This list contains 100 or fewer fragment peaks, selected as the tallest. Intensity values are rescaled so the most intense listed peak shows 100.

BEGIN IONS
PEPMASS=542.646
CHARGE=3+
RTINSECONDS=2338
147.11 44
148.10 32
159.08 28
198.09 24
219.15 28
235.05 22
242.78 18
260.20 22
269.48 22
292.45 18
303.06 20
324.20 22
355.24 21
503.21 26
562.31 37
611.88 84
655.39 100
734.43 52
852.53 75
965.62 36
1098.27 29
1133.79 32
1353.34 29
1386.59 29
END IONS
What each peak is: 147.11 is y1+ | 260.20 is y2+ | 852.53 is y7+ | 965.62 is y8+ | 611.88 is y11++ | 655.39 is y12++ | 734.43 is y14++ | 159.08 is b2+ | 198.09 is b3-H2O+
First choice: GTGTSGSIIPRPEILK
P(correct): 90%
Chemical formula: C71H124N20O23 | Share of listed intensity explained: 55% | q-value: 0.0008

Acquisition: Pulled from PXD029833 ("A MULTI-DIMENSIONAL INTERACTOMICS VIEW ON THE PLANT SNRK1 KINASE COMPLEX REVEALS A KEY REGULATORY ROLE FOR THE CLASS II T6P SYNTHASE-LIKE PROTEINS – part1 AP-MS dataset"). Biological source: Arabidopsis thaliana. Enzyme used for proteolysis: trypsin.